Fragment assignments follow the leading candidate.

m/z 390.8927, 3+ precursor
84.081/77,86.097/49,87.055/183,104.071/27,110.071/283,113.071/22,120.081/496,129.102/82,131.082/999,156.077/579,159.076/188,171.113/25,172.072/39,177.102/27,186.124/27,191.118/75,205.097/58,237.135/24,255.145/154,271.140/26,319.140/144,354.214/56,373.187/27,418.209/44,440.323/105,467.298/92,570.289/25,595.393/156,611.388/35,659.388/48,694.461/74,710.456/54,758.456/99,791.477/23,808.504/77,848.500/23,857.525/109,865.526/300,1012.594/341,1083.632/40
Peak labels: 84.081 is Imm-K-NH3, 86.097 is Imm-L/I, 87.055 is Imm-N, 110.071 is Imm-H, 120.081 is Imm-F, 131.082 is a2, 156.077 is y1, 159.076 is b2, 172.072 is int. GN, 177.102 is int. FG-CO, 205.097 is int. FG, 237.135 is y2-H2O, 255.145 is y2, 271.140 is int. GNV, 319.140 is int. FGN, 354.214 is y3, 418.209 is int. FGNV, 440.323 is int. VKLV, 467.298 is y4, 595.393 is y5, 694.461 is y6, 791.477 is y7-NH3, 808.504 is y7, 848.500 is y8-NH3, 865.526 is y8, 1012.594 is y9, 1083.632 is y10
Hits: {"SAFGNVKLVVH": "confident, 99%"}
Mass error: +0.5 ppm; Bond coverage: 10 of 10; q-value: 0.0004; Species: Homo sapiens; Neutral mass: 1169.656 Da; Order taken from the database: none

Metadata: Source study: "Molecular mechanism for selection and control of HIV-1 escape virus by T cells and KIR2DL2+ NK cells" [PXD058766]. The study covers Homo sapiens and Human immunodeficiency virus 1. Conditions of this sample: strain: CD4.221-C*12:02; material: B lymphoblastoid cells; treatment: HIV-1 NL4-3 PolV472A infection; genotype: virus Pol V472A mutant; time: 3 days post infection; extract: HLA class I peptides (W6/32 immunoprecipitation); fraction: even fraction pool. No digest: the peptides were measured without adding a protease. Instrument of acquisition: Q Exactive HF.